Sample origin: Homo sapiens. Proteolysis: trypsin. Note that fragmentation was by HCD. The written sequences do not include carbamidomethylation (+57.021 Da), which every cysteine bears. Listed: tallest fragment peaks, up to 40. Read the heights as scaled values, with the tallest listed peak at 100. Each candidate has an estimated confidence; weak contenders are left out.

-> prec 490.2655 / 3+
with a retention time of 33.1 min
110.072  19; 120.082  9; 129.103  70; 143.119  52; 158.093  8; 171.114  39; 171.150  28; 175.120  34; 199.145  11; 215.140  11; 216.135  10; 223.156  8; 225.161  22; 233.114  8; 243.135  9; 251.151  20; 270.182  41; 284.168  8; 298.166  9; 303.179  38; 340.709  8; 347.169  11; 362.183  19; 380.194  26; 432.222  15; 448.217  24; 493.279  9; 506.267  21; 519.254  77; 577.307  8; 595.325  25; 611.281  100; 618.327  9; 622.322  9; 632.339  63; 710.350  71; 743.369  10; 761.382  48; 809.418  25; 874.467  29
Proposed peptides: {"SKELHLQ(deam)ISEAGR": "99%"}
PTMs: deamidation on Q7
Chemical formula: C62H105N19O22
Calculated monoisotopic mass: 1467.7682 Da
Error: +4.4 ppm
Share of listed intensity explained: 45%
Protein: C2 domain-containing protein 2 (C2CD2, Q9Y426)
Location: 324-336
Organism: Homo sapiens
Order not fixed by the main ion series: S1-K2, E3-L4, A11-G12
Assignments: 110.072 is H immonium | 158.093 is y_1-NH3+ | 175.120 is y_1+ | 216.135 is b_2+ | 298.166 is b_5++ | 303.179 is y_3+ | 362.183 is internal ELH-H2O | 380.194 is internal ELH | 432.222 is y_4+ | 493.279 is internal ELHL | 506.267 is y_9++ | 519.254 is y_5+ | 577.307 is b_5-H2O+ | 595.325 is b_5+ | 618.327 is y_11-H2O++ | 632.339 is y_6+ | 743.369 is y_7-H2O+ | 761.382 is y_7+ | 874.467 is y_8+